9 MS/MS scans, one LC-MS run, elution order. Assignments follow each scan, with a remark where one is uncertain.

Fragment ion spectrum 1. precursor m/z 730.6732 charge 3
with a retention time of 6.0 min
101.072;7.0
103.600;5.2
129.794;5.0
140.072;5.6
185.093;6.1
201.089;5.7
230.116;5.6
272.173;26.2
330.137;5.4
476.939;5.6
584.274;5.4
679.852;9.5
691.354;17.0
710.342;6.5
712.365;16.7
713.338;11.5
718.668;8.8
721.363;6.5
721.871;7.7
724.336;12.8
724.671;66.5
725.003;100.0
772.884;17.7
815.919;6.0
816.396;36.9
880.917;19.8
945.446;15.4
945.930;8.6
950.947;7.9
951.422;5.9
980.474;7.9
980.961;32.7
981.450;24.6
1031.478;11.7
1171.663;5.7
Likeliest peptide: QTAEESGESGRVKEEN[+0.9840]GEPR, probability 0.70; else something else, probability 0.30
Explained peaks: 101.072 [a1], 201.089 [internal AE], 230.116 [b2], 272.173 [y2], 679.852 [y12(2+)], 724.671 [precursor-H2O(3+)], 725.003 [precursor-NH3(3+)], 772.884 [y14(2+)], 816.396 [y15(2+)], 880.917 [y16(2+)], 945.446 [y17(2+)], 951.422 [b18-NH3(2+)], 980.961 [y18(2+)], 1031.478 [y19(2+)]

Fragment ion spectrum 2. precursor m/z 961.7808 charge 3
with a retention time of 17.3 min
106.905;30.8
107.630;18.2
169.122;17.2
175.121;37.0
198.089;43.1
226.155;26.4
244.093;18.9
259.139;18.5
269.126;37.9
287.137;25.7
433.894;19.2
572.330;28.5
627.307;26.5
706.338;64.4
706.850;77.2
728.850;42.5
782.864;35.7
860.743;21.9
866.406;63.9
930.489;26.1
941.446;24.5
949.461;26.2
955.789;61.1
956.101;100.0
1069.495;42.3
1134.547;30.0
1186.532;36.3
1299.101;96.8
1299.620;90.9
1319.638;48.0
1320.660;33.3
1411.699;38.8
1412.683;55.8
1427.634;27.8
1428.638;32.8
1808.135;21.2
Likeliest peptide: none found

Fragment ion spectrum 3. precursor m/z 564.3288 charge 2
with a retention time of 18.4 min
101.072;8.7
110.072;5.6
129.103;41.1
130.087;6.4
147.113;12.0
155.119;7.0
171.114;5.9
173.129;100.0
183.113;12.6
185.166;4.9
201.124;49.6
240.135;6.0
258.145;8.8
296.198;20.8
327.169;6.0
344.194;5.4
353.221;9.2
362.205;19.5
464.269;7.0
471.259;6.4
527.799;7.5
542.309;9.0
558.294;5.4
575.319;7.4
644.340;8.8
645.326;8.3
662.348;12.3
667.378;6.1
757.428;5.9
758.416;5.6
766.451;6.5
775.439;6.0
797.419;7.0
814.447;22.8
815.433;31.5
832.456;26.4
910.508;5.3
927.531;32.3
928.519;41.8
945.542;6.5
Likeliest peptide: none found

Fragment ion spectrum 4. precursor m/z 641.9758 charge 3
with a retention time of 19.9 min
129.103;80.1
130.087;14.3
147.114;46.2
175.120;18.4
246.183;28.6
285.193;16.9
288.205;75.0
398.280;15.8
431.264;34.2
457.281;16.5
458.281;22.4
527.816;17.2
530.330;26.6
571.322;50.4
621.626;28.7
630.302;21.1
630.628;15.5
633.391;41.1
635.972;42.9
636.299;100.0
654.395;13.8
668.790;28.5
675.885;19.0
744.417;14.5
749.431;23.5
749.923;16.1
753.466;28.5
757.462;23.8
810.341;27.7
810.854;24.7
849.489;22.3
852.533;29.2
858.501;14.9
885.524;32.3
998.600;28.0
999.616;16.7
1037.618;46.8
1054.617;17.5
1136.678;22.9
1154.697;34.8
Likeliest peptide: QAEVEKETVSVDPADLR with a calcium ion in place of two protons (+37.947 Da) (unlocalised), probability 0.30; else something else, probability 0.70
Explained peaks: 175.120 [y1], 288.205 [y2], 571.322 [y5], 635.972 [precursor-H2O(3+)], 636.299 [precursor-NH3(3+)], 668.790 [b12-NH3(2+)], 810.341 [b15-NH3(2+)]

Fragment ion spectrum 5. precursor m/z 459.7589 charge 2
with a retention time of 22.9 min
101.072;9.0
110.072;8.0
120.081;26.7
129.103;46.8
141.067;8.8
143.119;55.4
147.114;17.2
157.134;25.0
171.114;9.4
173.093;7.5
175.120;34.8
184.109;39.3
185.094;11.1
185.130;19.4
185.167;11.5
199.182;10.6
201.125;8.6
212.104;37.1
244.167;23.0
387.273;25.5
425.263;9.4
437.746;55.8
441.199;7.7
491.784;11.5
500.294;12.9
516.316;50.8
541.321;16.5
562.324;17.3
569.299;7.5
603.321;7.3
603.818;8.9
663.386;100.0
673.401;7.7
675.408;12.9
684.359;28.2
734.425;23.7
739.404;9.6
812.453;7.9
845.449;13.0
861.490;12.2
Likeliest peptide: TT[-18.0106]AFELVR, probability 0.45; else T[-18.0106]TAFELVR, probability 0.45
Localization is not certain.
Explained peaks, taking the likeliest candidate: 120.081 [imm(F)], 175.120 [y1], 185.094 [b2], 387.273 [y3], 516.316 [y4], 663.386 [y5], 734.425 [y6]

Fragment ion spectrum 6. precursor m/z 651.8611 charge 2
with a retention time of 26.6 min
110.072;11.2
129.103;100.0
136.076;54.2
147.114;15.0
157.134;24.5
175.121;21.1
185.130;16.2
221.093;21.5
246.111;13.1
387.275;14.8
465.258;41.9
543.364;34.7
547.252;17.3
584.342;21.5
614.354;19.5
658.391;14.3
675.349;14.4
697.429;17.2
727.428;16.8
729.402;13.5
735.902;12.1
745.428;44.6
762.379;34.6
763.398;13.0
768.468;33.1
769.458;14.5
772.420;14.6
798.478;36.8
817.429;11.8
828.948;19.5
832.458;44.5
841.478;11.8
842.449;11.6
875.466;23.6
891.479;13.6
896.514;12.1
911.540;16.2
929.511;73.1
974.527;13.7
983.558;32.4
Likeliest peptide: YGVSQAILD[-18.0106]GVAK, probability 0.85; else something else, probability 0.15
Explained peaks: 129.103 [y1-H2O], 136.076 [imm(Y)], 147.114 [y1], 221.093 [b2], 584.342 [y6], 697.429 [y7], 768.468 [y8], 832.458 [b8], 896.514 [y9], 983.558 [y10]

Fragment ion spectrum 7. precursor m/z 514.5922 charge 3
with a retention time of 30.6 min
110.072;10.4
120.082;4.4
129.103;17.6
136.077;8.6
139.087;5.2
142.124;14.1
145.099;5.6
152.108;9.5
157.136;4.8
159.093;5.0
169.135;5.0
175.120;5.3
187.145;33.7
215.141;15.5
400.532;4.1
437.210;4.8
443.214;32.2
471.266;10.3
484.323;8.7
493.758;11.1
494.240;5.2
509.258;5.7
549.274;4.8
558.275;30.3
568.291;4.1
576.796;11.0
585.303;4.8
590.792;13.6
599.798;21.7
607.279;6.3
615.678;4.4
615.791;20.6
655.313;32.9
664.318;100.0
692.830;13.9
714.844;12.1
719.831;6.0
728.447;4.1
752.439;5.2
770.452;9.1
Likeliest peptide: LTPDKVGGILAQYE, carrying a calcium ion in place of two protons (+37.947 Da) at an undetermined site, probability 0.40; else something else, probability 0.60
Explained peaks: 136.077 [imm(Y)], 187.145 [a2], 215.141 [b2], 443.214 [y12(3+)], 549.274 [y10-H2O(2+)], 558.275 [y10(2+)], 607.279 [y11-NH3(2+)], 615.791 [y11(2+)], 655.313 [y12-H2O(2+)], 664.318 [y12(2+)], 714.844 [y13(2+)]

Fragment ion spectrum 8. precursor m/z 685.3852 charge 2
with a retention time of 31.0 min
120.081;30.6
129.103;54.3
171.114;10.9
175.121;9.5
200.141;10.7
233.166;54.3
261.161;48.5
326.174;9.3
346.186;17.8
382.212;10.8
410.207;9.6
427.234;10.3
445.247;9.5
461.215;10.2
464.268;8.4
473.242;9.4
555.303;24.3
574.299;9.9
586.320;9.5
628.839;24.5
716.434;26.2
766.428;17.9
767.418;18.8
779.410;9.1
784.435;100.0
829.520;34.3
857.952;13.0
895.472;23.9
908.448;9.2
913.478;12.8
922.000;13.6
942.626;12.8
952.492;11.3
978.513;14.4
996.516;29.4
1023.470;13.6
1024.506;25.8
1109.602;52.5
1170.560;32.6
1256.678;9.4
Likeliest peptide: IFIT[-18.0106]EPLLDNGR, probability 0.85; else IFITE[-18.0106]PLLDNGR, probability 0.05
Localization is not certain.
Explained peaks, taking the likeliest candidate: 120.081 [imm(F)], 175.121 [y1], 233.166 [a2], 261.161 [b2], 326.174 [internal IT[-18.0106]E], 346.186 [y3], 461.215 [y4], 473.242 [internal FIT[-18.0106]E], 555.303 [y10(2+)], 574.299 [y5], 628.839 [y11(2+)], 766.428 [y7-H2O], 784.435 [y7], 895.472 [y8-H2O], 913.478 [y8], 978.513 [y9-H2O], 996.516 [y9], 1109.602 [y10], 1256.678 [y11]

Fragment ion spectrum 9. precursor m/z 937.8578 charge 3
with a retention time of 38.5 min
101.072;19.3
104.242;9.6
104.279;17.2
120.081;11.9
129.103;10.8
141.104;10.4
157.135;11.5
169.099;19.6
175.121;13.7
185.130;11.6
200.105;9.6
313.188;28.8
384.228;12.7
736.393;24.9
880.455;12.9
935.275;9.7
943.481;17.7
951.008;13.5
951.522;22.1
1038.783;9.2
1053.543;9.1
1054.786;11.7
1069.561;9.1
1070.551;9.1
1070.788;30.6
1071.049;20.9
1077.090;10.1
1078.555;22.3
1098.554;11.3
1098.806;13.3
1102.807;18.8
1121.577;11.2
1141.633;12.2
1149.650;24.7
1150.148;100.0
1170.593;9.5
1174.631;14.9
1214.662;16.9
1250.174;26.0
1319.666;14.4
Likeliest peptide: ALQAEPDTN[+0.9840]NPVLKQILEAKDYLVK, probability 0.25; else ALQAEPDTNN[+0.9840]PVLKQILEAKDYLVK, probability 0.15; else ALQAEPDTNNPVLKQILEAKDYLVK as its M+1 isotope, probability 0.15; else ALQAEPDTNNPVLKQ[+0.9840]ILEAKDYLVK, probability 0.05; else something else, probability 0.40
The extra dalton could be deamidation or an isotope peak.
Explained peaks, taking the likeliest candidate: 101.072 [imm(Q)], 129.103 [y1-H2O], 157.135 [a2], 185.130 [b2], 313.188 [b3], 384.228 [b4], 1141.633 [y20-NH3(2+)], 1150.148 [y20(2+)], 1214.662 [y21(2+)], 1250.174 [y22(2+)]

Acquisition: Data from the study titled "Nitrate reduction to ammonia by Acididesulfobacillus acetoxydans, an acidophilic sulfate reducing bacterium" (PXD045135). Origin (species): Acididesulfobacillus acetoxydans. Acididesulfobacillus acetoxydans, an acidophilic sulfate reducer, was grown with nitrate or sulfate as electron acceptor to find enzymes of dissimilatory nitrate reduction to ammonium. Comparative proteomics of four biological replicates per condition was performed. The sample: strain: DSM 29876; material: cells; medium: anoxic basal medium with glycerol and yeast extract; time: mid-exponential phase; treatment: sulfate as electron acceptor (20 mM sulfate). Cleavage enzyme: trypsin. Precursors were fragmented using HCD; instrument: Orbitrap Exploris 480.